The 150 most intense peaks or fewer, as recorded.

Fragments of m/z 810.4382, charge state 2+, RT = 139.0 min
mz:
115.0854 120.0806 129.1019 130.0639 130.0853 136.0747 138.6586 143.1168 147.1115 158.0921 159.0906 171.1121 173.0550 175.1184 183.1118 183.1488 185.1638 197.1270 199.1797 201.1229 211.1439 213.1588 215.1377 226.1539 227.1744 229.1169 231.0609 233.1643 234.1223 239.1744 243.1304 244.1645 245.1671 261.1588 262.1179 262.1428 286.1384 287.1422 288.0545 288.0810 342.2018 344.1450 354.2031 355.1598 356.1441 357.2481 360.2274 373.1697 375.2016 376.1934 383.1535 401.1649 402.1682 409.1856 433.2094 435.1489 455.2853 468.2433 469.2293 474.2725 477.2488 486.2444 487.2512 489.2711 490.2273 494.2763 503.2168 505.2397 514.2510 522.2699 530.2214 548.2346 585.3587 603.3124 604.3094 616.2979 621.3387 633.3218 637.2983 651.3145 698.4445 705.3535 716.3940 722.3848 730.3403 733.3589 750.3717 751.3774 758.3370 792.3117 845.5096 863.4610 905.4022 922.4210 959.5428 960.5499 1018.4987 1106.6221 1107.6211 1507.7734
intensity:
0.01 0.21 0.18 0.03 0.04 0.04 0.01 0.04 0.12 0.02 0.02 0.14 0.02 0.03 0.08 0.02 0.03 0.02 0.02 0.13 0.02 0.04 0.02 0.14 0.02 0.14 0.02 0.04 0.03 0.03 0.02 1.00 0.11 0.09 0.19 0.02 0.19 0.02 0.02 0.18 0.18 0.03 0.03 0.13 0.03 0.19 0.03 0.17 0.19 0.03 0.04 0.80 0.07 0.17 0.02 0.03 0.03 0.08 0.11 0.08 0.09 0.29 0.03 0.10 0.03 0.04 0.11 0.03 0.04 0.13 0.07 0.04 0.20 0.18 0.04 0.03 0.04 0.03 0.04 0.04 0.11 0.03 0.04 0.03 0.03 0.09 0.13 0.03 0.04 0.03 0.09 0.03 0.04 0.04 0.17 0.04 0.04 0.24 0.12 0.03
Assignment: LGDDIFNFIVEIPK
Probability correct: 99%
Mods: none
Chemical formula: C77H118N16O22
Monoisotopic mass: 1618.8607 Da
Precursor error: +0.7 ppm
Neutral mass: 1618.862 Da
Order taken from the database: L1-G2, V10-E11
Peak identities:
y1	147.1115
y2	244.1645
y3	357.2481
y5	585.3587
y6	698.4445
y7	845.5096
y8	959.5428
y9	1106.6221
b2	171.1121
b3	286.1384
b4	401.1649
b5	514.2510
b8	922.4210
y1-H2O	129.1019
y1-NH3	130.0853
y2-H2O	226.1539
b4-H2O	383.1535
b7-NH3	758.3370
b8-NH3	905.4022
a2	143.1168
a4	373.1697
internal-GD	173.0550
internal-IP-CO	183.1488
internal-IV-CO	185.1638
internal-DI-CO	201.1229
internal-IP	211.1439
internal-IV	213.1588
internal-DI	229.1169
internal-DD	231.0609
internal-IF-CO	233.1643
internal-FN-CO	234.1223
internal-IF	261.1588
internal-FN	262.1179
internal-GDD	288.0810
internal-IVE	342.2018
internal-DDI	344.1450
internal-FIV	360.2274
internal-IFN	375.2016
internal-FNF	409.1856
internal-IVEI	455.2853
internal-NFIV	474.2725
internal-FIVE	489.2711
internal-DIFN	490.2273
internal-IFNF	522.2699
immonium F	120.0806
y2 iso1	245.1671
b3 iso1	287.1422
b4 iso1	402.1682
y8 iso1	960.5499
y9 iso1	1107.6211

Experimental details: The analysed material came from Glycine max. Proteolytic enzyme: trypsin. The measurements were made on Q Exactive HF.